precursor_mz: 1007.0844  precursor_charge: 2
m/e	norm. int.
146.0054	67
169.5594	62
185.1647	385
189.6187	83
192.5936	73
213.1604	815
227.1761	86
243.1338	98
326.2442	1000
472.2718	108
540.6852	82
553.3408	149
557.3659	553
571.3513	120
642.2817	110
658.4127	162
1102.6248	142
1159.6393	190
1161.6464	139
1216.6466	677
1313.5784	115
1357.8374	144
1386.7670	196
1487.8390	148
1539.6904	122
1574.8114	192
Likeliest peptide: LVIISTGLGGGTGTGATPTIVK (90%)
Modified residues: none
Elemental formula: C89H157N23O29
Monoisotopic mass: 2012.1518 Da
Intensity explained: 73%
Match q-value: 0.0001
From protein: Cell division protein FtsZ (ftsZ, P56097)
Location: 115-136
Protein's organism: Helicobacter pylori
Neutral mass: 2012.154 Da
Marked peaks: 557.37 [y5] | 658.41 [y6 +T] | 1102.62 [y12] | 1159.64 [y13 +G] | 1216.65 [y14 +G] | 1386.77 [y16 +GL] | 1574.81 [y18 +ST] | 213.16 [b2 +LV] | 326.24 [b3 +I] | 185.16 [a2] | 227.18 [II internal]

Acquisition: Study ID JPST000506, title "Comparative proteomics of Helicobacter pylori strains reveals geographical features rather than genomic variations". Sample details: organism: Helicobacter pylori. Peptides were produced with trypsin as the protease.